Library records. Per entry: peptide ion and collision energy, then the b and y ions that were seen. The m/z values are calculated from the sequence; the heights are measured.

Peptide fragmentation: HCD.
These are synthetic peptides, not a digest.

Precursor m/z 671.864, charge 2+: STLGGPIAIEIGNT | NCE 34
m/z = 120.066 | I = 628 | ann = y1; m/z = 189.087 | I = 999 | ann = b2; m/z = 234.108 | I = 760 | ann = y2; m/z = 291.130 | I = 302 | ann = y3; m/z = 302.171 | I = 90 | ann = b3
m/z = 359.193 | I = 231 | ann = b4; m/z = 404.214 | I = 591 | ann = y4; m/z = 416.214 | I = 237 | ann = b5; m/z = 513.267 | I = 126 | ann = b6; m/z = 533.257 | I = 194 | ann = y5
m/z = 626.351 | I = 286 | ann = b7; m/z = 646.341 | I = 105 | ann = y6; m/z = 697.388 | I = 520 | ann = b8; m/z = 810.472 | I = 242 | ann = b9; m/z = 927.515 | I = 47 | ann = y9
m/z = 939.515 | I = 334 | ann = b10; m/z = 1109.620 | I = 49 | ann = b12

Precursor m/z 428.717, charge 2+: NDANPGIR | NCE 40
m/z = 175.119 | I = 402 | ann = y1; m/z = 221.642 | I = 111 | ann = y4²⁺; m/z = 230.077 | I = 332 | ann = b2; m/z = 288.203 | I = 21 | ann = y2; m/z = 301.114 | I = 150 | ann = b3
m/z = 345.224 | I = 135 | ann = y3; m/z = 442.277 | I = 999 | ann = y4; m/z = 556.320 | I = 250 | ann = y5; m/z = 627.357 | I = 425 | ann = y6; m/z = 742.384 | I = 63 | ann = y7

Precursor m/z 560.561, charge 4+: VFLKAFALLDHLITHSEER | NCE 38
m/z = 175.119 | I = 349 | ann = y1; m/z = 247.144 | I = 583 | ann = b2; m/z = 304.162 | I = 403 | ann = y2; m/z = 329.151 | I = 186 | ann = y5²⁺; m/z = 360.228 | I = 88 | ann = b3
m/z = 374.528 | I = 143 | ann = y9³⁺; m/z = 379.675 | I = 204 | ann = y6²⁺; m/z = 433.204 | I = 103 | ann = y3; m/z = 436.217 | I = 144 | ann = y7²⁺; m/z = 492.759 | I = 115 | ann = y8²⁺
m/z = 520.236 | I = 834 | ann = y4; m/z = 561.289 | I = 559 | ann = y9²⁺; m/z = 618.802 | I = 322 | ann = y10²⁺; m/z = 627.339 | I = 137 | ann = y16³⁺; m/z = 628.364 | I = 79 | ann = b11²⁺
m/z = 657.295 | I = 452 | ann = y5; m/z = 675.344 | I = 227 | ann = y11²⁺; m/z = 684.906 | I = 104 | ann = b12²⁺; m/z = 706.429 | I = 91 | ann = b6; m/z = 731.886 | I = 155 | ann = y12²⁺
m/z = 758.343 | I = 999 | ann = y6; m/z = 767.405 | I = 291 | ann = y13²⁺; m/z = 777.466 | I = 207 | ann = b7; m/z = 840.939 | I = 280 | ann = y14²⁺; m/z = 871.427 | I = 999 | ann = y7
m/z = 876.457 | I = 483 | ann = y15²⁺; m/z = 890.550 | I = 101 | ann = b8; m/z = 984.511 | I = 649 | ann = y8; m/z = 1121.570 | I = 189 | ann = y9; m/z = 1236.597 | I = 184 | ann = y10
m/z = 1349.681 | I = 136 | ann = y11

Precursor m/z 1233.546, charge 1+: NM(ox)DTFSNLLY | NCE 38
m/z = 262.086 | I = 999 | ann = b2; m/z = 295.165 | I = 30 | ann = y2; m/z = 377.113 | I = 561 | ann = b3; m/z = 478.160 | I = 443 | ann = b4; m/z = 625.229 | I = 58 | ann = b5
m/z = 712.261 | I = 64 | ann = b6; m/z = 826.304 | I = 25 | ann = b7